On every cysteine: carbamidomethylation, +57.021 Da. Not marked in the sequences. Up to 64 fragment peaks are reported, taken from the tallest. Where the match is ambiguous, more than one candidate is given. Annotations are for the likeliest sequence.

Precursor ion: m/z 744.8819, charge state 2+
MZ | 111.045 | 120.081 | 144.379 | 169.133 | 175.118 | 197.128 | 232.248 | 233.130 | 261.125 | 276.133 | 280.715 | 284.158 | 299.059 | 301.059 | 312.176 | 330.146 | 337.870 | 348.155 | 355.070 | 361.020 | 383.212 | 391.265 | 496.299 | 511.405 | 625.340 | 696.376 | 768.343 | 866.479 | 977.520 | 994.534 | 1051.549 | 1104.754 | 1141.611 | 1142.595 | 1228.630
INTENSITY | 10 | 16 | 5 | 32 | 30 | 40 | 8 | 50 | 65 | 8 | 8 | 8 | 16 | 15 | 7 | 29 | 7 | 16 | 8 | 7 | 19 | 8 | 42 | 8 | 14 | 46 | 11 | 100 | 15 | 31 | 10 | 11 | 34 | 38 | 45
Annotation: 120.081 = F immonium, 175.118 = y1, 197.128 = b2-CH4SO, 233.130 = a2, 261.125 = b2, 276.133 = FQ internal, 284.158 = b3-CH4SO, 312.176 = y2, 330.146 = b3-H2O, 348.155 = b3, 383.212 = y3, 496.299 = y4, 625.340 = y5, 696.376 = y6, 866.479 = y8, 977.520 = y9-NH3, 994.534 = y9, 1141.611 = y10, 1228.630 = y11
Possible identities:
#1 M(+15.99)LSFQGLAELAHR 0.99
Mods: oxidation on M1
Chemical formula: C65H105N19O19S
Monoisotopic mass: 1487.7555 Da
Error: -4.2 ppm
Explained intensity: 75%
Protein: UDP-N-acetylglucosamine--peptide N-acetylglucosaminyltransferase 110 kDa subunit (OGT, O15294)
Residues: 18-30
Observed mass: 1487.749 Da

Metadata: The sample under study is from Homo sapiens. The proteins had been digested by trypsin. Method used for fragmentation: HCD.